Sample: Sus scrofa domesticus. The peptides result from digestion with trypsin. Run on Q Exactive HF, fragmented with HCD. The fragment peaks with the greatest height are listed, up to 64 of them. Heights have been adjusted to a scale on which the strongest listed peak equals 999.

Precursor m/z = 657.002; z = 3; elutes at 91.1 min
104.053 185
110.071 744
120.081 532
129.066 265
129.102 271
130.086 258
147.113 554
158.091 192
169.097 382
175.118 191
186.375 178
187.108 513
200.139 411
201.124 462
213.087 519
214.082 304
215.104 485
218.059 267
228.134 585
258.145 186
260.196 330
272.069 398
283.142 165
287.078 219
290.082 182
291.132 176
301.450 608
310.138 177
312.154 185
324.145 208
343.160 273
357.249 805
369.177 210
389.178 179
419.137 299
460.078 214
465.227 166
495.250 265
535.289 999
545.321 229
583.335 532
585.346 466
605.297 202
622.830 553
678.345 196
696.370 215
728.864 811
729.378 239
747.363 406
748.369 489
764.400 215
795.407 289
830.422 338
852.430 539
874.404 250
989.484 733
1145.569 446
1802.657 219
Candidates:
1) VDINAPDVGVHGPDWHLK (prob. 0.99)
Modifications: none
Theoretical neutral mass: 1967.9854 Da
Matched intensity: 39%
Bond coverage: 11 of 17
Precursor neutral mass: 1967.984 Da
Order taken from the database: V1-D2, I3-N4, P6-D7, G9-V10, P13-D14, W15-H16
Labelled peaks:
- 110.071: imm. H
- 129.102: y1-H2O
- 130.086: y1-NH3
- 147.113: y1
- 187.108: a2
- 215.104: b2
- 260.196: y2
- 312.154: int PDV
- 343.160: int DIN
- 369.177: int PDVG
- 495.250: y8^2
- 583.335: y4
- 622.830: y11^2
- 728.864: y13^2
- 764.400: y14^2
- 795.407: y6
- 852.430: y7
- 989.484: y8
- 1145.569: y10